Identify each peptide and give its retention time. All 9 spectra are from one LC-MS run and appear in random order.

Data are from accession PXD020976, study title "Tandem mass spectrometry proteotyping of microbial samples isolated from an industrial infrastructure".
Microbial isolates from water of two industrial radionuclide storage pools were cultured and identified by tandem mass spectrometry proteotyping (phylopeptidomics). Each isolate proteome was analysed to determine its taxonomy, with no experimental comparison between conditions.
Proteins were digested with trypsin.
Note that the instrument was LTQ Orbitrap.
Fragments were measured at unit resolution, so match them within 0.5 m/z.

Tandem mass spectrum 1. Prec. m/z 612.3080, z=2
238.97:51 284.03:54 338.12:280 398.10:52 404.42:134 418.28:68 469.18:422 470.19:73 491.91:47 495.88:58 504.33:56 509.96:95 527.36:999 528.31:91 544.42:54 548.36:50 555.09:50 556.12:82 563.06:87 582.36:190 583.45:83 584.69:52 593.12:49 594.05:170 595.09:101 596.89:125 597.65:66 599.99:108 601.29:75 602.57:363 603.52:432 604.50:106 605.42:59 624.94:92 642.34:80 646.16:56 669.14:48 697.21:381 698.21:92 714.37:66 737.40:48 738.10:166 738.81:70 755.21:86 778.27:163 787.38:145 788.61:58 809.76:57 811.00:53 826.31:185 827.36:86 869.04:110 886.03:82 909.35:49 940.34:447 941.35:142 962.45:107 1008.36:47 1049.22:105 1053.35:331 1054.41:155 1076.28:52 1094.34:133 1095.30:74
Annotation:
527.36 → b5 or y8++
940.34 → y7
603.52 → precursor-H2O++
469.18 → y3
697.21 → y5
1053.35 → y8
338.12 → y2
582.36 → y4
826.31 → y6
1054.41 → y8 iso1
941.35 → y7 iso1
698.21 → y5 iso1
563.06 → y9++
827.36 → y6 iso1
755.21 → b7
583.45 → y4 iso1
642.34 → b6
470.19 → y3 iso1
284.03 → b3
398.10 → b4
737.40 → b7-H2O
Shortlist: {"VALNEDIMYR": "99%"}
Eluted at 17.5 min

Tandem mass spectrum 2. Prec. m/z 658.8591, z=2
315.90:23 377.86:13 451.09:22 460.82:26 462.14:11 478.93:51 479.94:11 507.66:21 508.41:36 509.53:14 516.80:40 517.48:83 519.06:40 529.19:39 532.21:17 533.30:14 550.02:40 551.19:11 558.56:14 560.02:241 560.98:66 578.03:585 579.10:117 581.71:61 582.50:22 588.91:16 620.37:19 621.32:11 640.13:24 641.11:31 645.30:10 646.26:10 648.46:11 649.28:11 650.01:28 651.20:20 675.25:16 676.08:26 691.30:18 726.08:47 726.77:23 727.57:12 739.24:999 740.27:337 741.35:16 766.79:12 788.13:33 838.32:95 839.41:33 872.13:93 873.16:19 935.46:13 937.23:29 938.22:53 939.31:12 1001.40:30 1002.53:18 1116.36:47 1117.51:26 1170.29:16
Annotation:
739.24 → y7
578.03 → b5
740.27 → y7 iso1
560.02 → b5-H2O
579.10 → b5 iso1
838.32 → y8
560.98 → b5-H2O iso1
478.93 → b4
1116.36 → y10
550.02 → a5
529.19 → y5
788.13 → b7
839.41 → y8 iso1
1001.40 → y9
1117.51 → y10 iso1
315.90 → b3
451.09 → a4
1002.53 → y9 iso1
479.94 → b4 iso1
Shortlist: {"SLDYVPLPDAVK": "99%"}
Eluted at 21.2 min

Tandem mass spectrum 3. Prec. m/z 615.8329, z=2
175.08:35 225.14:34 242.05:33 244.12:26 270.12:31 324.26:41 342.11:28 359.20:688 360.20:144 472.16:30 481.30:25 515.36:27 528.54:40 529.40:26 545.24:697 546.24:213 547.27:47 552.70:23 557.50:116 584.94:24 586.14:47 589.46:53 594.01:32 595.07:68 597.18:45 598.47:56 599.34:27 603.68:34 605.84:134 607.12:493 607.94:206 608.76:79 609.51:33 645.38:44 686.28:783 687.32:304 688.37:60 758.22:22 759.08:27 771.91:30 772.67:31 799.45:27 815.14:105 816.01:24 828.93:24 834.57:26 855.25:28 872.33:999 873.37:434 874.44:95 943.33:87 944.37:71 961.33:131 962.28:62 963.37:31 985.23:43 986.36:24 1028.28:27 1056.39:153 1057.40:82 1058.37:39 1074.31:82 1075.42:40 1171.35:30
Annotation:
872.33 → b8
686.28 → b6
545.24 → y5
359.20 → y3 or y7++
607.12 → precursor-H2O++
873.37 → b8 iso1
687.32 → b6 iso1
546.24 → y5 iso1
1056.39 → b10
961.33 → y9
943.33 → b9
1074.31 → y10
962.28 → y9 iso1
1075.42 → y10 iso1
175.08 → y1
242.05 → a2
342.11 → y3-NH3
855.25 → b8-NH3
481.30 → y9++
Shortlist: {"RIPFGDADALR": "99%"}
Eluted at 15.2 min

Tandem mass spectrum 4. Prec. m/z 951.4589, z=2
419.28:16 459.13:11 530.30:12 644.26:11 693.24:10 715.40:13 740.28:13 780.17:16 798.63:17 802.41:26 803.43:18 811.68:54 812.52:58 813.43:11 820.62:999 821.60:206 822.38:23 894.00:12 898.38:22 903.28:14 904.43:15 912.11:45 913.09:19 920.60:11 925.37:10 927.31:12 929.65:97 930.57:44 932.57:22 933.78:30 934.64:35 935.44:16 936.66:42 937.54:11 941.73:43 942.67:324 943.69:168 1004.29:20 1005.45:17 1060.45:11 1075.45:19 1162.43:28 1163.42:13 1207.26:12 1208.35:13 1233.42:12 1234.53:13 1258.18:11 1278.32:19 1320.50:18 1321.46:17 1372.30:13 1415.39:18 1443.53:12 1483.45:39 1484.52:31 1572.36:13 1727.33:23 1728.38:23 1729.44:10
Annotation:
820.62 → y16++
942.67 → precursor-H2O++
1483.45 → y15
1484.52 → y15 iso1
1162.43 → y12
802.41 → y8
898.38 → b8
1004.29 → y10
1163.42 → y12 iso1
Shortlist: {"FDRYSASATTSANAQGVR": "99%"}
Eluted at 9.8 min

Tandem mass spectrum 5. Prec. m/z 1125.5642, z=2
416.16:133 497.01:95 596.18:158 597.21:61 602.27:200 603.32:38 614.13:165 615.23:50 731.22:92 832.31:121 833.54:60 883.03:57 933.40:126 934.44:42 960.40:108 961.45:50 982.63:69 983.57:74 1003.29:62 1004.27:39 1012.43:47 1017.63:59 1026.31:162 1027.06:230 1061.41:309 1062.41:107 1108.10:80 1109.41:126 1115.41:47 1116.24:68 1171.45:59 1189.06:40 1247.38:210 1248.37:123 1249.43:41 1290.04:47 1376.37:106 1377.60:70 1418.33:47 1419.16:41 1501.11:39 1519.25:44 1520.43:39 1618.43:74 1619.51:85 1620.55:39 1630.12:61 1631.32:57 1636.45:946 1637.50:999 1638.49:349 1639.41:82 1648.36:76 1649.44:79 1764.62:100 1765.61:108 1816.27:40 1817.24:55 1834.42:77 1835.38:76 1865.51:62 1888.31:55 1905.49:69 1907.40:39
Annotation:
1637.50 → y13 iso1
1636.45 → y13
1061.41 → y9
1247.38 → y10
602.27 → y5
614.13 → b6
1026.31 → y17++
596.18 → b6-H2O
416.16 → y4
933.40 → y15++
1248.37 → y10 iso1
832.31 → y7
960.40 → y8
1765.61 → y14 iso1
1062.41 → y9 iso1
1376.37 → y11
1764.62 → y14
731.22 → y6
1619.51 → y13-NH3
1003.29 → b9
1171.45 → b10-H2O
883.03 → y14++
961.45 → y8 iso1
615.23 → b6 iso1
1620.55 → y13-NH3 iso1
1004.27 → b9 iso1
603.32 → y5 iso1
Shortlist: {"VVSVTQPYEWTQTEWALGR": "99%"}
Eluted at 25.7 min

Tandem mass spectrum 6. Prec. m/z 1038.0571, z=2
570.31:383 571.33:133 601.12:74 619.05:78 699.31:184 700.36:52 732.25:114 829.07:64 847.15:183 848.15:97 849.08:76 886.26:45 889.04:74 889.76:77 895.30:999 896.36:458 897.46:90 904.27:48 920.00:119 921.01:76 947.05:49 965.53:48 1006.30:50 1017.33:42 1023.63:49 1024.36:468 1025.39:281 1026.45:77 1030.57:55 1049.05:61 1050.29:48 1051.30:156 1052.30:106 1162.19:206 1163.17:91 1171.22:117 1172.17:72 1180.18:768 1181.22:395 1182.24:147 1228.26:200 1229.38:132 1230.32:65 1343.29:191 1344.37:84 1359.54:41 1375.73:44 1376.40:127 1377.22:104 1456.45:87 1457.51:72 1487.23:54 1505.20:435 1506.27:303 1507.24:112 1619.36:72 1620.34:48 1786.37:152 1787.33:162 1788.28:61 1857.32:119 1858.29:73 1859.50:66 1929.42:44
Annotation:
895.30 → y9
1180.18 → b11
1024.36 → y10
896.36 → y9 iso1
1181.22 → b11 iso1
570.31 → y6
1025.39 → y10 iso1
1162.19 → b11-H2O
1228.26 → y12
1343.29 → y13
699.31 → y7
847.15 → b8
1051.30 → b10
571.33 → y6 iso1
1229.38 → y12 iso1
1376.40 → b13
1171.22 → y11
732.25 → b7
1052.30 → b10 iso1
1377.22 → b13 iso1
848.15 → b8 iso1
1163.17 → b11-H2O iso1
1456.45 → y14
1344.37 → y13 iso1
619.05 → b6
601.12 → b6-H2O
1457.51 → y14 iso1
1172.17 → y11 iso1
829.07 → b8-H2O
700.36 → y7 iso1
1006.30 → y10-H2O
904.27 → b9
886.26 → b9-H2O
Shortlist: {"LALSAYLDGFEPVEPALAAK": "99%"}
Eluted at 28.6 min

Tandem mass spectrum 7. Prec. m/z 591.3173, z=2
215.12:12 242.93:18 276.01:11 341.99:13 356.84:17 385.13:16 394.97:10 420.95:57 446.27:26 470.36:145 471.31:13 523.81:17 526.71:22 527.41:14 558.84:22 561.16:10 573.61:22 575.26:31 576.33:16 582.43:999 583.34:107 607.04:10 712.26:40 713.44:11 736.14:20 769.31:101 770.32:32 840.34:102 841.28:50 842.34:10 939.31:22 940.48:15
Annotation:
582.43 → precursor-H2O++
470.36 → y9++ or b5
840.34 → y8
769.31 → y7
420.95 → y8++
841.28 → y8 iso1
712.26 → y6
770.32 → y7 iso1
575.26 → y5
446.27 → y4
939.31 → y9
526.71 → y10++
736.14 → b7
940.48 → y9 iso1
713.44 → y6 iso1
Shortlist: {"ELVAGHEAVTR": "99%"}
Eluted at 8.3 min

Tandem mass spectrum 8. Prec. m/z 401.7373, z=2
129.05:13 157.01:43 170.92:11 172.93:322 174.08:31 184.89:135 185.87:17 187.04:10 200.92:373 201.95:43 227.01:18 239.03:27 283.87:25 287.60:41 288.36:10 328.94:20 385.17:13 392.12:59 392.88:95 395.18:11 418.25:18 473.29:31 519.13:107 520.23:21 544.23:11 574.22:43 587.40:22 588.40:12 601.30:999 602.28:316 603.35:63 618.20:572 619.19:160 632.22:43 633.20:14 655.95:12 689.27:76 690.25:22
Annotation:
618.20 → y6
619.19 → y6 iso1
184.89 → b2
519.13 → y5
392.88 → precursor-H2O++
689.27 → y7
157.01 → a2
690.25 → y7 iso1
520.23 → y5 iso1
385.17 → b4
Shortlist: {"IAVTEAAK": "98%"}
Eluted at 8.3 min

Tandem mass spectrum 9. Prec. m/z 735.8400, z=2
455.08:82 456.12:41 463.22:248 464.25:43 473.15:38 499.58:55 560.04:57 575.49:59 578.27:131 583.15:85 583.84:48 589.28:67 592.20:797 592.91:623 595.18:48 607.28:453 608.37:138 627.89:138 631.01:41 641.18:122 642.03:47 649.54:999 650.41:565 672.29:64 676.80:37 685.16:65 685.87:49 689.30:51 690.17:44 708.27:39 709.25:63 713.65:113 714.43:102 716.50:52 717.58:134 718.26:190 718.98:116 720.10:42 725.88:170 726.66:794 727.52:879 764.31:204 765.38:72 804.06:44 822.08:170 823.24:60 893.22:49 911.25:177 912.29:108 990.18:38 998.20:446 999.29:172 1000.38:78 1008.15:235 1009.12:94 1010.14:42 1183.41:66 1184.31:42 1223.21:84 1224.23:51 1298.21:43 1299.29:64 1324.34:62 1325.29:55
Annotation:
649.54 → y12++ or y6
727.52 → precursor-NH3++
592.20 → y11++
726.66 → precursor-H2O++
998.20 → y9
463.22 → y4
1008.15 → b10
764.31 → y7
911.25 → y8
999.29 → y9 iso1
822.08 → b8
578.27 → y5
912.29 → y8 iso1
1009.12 → b10 iso1
583.15 → y11-H2O++
1223.21 → b12
455.08 → b5-H2O
765.38 → y7 iso1
1183.41 → y11
685.16 → y13++
1324.34 → b13
823.24 → b8 iso1
1325.29 → b13 iso1
499.58 → y9++
1224.23 → b12 iso1
689.30 → b7-H2O
804.06 → b8-H2O
464.25 → y4 iso1
1184.31 → y11 iso1
473.15 → b5
990.18 → b10-H2O
Shortlist: {"TADGQSFDADSKTK": "99%"}
Eluted at 6.5 min